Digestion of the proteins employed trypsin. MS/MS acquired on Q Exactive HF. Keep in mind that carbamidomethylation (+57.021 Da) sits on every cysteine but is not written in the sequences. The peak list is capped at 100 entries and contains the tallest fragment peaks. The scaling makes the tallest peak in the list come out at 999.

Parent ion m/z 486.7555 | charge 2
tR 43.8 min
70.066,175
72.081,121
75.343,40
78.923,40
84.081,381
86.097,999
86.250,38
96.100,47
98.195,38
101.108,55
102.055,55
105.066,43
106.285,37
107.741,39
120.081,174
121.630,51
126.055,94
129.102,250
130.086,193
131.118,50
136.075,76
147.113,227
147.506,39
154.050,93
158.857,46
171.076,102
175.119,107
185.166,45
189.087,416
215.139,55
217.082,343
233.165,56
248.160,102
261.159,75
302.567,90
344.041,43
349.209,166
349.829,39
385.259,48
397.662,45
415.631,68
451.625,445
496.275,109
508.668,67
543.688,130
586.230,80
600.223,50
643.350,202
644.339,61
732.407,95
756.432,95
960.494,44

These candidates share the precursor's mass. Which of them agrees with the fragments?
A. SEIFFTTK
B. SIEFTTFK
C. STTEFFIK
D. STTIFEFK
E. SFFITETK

A

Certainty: confident, 99%
Identified fragments: 86.097 Imm-L/I, 189.087 a2, 84.081 Imm-K-NH3, 217.082 b2, 129.102 y1-H2O, 147.113 y1, 643.350 y5, 130.086 y1-NH3, 120.081 Imm-F, 349.209 y3, 496.275 y4, 248.160 y2, 756.432 y6, 261.159 internal-IF, 233.165 internal-IF-CO, 101.108 Imm-K, 102.055 Imm-E